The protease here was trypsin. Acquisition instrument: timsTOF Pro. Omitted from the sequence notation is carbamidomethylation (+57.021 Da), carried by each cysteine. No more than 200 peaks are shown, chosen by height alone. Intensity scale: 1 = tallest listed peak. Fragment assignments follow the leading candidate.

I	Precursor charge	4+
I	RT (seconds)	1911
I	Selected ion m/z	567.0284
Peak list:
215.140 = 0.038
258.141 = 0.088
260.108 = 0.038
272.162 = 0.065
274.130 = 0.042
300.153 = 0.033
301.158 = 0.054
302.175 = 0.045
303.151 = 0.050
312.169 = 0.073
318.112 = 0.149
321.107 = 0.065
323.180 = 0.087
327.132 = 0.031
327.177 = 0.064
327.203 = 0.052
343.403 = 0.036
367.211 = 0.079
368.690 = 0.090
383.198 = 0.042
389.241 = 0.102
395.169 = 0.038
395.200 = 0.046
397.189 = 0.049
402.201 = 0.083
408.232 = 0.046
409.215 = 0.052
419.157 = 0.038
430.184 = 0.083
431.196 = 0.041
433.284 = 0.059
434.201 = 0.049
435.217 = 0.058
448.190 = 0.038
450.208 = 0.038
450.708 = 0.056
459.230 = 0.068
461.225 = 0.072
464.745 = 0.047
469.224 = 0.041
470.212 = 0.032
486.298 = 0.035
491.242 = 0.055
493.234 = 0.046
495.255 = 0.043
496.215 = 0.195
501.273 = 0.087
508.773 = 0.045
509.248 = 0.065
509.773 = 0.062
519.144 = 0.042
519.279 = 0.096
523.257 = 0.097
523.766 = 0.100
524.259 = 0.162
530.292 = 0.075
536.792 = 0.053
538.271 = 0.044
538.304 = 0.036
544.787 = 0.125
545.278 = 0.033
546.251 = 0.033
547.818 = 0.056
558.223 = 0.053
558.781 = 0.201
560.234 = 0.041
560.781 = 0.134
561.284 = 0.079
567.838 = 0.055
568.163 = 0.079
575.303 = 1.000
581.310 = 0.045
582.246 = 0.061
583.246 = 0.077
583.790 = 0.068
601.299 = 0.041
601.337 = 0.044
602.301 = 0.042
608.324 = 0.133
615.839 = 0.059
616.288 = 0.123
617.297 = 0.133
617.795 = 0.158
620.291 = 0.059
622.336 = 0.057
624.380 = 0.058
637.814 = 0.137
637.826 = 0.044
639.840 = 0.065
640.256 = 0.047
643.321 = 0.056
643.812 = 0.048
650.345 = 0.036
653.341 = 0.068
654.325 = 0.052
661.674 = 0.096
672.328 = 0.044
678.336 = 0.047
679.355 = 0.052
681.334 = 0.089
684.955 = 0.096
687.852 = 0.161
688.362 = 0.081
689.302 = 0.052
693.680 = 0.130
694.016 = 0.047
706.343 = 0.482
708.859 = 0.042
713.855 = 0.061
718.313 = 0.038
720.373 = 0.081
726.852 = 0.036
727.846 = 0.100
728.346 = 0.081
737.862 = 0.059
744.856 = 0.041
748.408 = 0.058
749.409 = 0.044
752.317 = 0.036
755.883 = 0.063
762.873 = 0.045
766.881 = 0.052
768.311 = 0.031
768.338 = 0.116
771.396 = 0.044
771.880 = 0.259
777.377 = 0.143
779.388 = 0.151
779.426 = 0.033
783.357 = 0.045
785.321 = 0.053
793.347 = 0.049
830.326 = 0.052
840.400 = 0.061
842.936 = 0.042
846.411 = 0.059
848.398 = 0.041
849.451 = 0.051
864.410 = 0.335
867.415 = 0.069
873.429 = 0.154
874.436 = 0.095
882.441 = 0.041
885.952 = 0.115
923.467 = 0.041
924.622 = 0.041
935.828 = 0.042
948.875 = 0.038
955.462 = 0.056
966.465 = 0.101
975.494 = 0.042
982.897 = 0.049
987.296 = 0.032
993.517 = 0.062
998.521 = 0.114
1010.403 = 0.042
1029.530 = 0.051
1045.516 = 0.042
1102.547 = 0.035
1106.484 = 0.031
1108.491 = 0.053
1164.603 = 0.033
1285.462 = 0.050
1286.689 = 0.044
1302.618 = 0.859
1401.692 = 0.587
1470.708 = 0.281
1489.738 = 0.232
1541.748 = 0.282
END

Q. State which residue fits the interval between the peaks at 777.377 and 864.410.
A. Here the gap is 87.033, a match for serine (S) with its residue mass of 87.032.

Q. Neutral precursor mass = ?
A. Applying (m/z − 1.00728) × 4 yields 2264.084 Da.

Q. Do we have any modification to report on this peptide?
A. Negative.

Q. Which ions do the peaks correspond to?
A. 389.241 y3 +IEK, 575.303 y5 +GE, 706.343 y6 +M, 777.377 y7 +A, 864.410 y8 +S, 693.680 y20^3, 496.215 b5, 583.246 b6 +S, 434.201 b9^2 +GQV, 966.465 b10 +V, 616.288 b12^2 +HQ, 1302.618 b13 +A, 1401.692 b14 +V, 744.856 b15^2 +S, 258.141 y2-18, 846.411 y8-18, 509.248 y10-17^2, 1470.708 b15-18, 1541.748 b16-18, 260.108 AMG internal, 300.153 GEI internal, 318.112 MGE internal, 327.203 QVV internal, 431.196 MGEI internal, 694.016 y20^3+i

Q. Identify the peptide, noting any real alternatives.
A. GEATHSGQVVHQAVSAMGEIEK - 99%

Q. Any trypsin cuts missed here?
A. It has none.